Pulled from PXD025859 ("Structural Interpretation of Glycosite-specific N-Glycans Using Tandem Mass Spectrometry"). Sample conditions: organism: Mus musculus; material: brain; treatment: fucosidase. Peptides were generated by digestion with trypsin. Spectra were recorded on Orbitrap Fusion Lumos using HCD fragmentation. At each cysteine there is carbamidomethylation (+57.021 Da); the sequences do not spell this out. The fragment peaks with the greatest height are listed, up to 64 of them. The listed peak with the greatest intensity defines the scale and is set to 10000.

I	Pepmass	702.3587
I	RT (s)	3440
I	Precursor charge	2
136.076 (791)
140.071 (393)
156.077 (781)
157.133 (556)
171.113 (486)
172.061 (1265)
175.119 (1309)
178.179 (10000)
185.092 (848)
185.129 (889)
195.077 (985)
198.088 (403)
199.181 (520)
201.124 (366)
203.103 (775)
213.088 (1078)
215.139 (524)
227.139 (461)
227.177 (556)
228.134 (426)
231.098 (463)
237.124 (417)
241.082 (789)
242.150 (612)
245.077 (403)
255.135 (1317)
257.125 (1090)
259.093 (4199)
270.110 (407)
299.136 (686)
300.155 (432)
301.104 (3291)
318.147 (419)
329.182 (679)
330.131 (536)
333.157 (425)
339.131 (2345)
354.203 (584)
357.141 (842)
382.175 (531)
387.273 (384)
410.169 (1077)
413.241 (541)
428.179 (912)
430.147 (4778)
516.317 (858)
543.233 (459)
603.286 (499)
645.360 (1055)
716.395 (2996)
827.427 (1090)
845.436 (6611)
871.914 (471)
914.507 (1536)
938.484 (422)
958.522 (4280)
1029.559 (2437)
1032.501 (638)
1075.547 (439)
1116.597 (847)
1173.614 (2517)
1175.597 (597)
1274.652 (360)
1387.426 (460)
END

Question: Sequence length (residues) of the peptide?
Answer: 13 residues long.

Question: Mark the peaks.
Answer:
175.119  y1
387.273  y3
516.317  y4
645.360  y5
716.395  y6
845.436  y7
958.522  y8
1029.559  y9
1116.597  y10
1173.614  y11
1274.652  y12
231.098  b2
827.427  y7-18
213.088  b2-18
270.110  b3-18
357.141  b4-18
428.179  b5-18
203.103  a2
329.182  internal GSAI
330.131  internal EAE

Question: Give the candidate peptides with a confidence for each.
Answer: ETGSAIEAEELVR [99%]

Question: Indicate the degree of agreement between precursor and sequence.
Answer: Expected m/z 702.3543; deviation +6.3 ppm.